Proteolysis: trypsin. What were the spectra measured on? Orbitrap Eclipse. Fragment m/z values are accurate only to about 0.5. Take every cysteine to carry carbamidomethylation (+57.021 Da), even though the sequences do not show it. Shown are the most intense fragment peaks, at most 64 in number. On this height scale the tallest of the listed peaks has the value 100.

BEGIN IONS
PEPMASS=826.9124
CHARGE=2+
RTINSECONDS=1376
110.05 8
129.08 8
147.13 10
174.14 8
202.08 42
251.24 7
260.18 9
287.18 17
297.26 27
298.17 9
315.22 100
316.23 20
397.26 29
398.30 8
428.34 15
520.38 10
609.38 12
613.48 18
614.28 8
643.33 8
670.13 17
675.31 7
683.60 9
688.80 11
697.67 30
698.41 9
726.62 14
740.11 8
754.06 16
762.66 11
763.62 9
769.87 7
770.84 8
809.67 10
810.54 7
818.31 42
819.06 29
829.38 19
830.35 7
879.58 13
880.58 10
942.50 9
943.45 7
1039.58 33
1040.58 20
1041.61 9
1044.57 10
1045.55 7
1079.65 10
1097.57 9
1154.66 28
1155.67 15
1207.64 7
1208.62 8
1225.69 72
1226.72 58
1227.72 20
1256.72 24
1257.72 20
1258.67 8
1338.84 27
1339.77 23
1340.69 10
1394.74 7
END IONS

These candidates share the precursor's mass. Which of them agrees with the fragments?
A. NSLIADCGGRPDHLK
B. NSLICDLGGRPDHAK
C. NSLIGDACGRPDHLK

Option: A; peptide: NSLIADCGGRPDHLK. b and y ions matched: 22 for A, 11 for B and 17 for C.

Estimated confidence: 99%
Labelled peaks: 147.13 [y1] | 260.18 [y2] | 397.26 [y3] | 609.38 [y5] | 879.58 [y8] | 1039.58 [y9] | 520.38 [y9^2] | 1154.66 [y10] | 1225.69 [y11] | 613.48 [y11^2] | 1338.84 [y12] | 670.13 [y12^2] | 726.62 [y13^2] | 769.87 [y14^2] | 202.08 [b2] | 315.22 [b3] | 428.34 [b4] | 1044.57 [b10] | 1256.72 [b12] | 754.06 [b14^2] | 129.08 [y1-H2O] | 1207.64 [y11-H2O] | 1208.62 [y11-NH3] | 297.26 [b3-H2O] | 174.14 [a2] | 287.18 [a3] | 818.31 [precursor-H2O^2] | 110.05 [imm(H)] | 398.30 [y3 13C] | 1040.58 [y9 13C] | 1045.55 [b10 13C] | 1155.67 [y10 13C] | 1226.72 [y11 13C] | 1257.72 [b12 13C] | 1339.77 [y12 13C]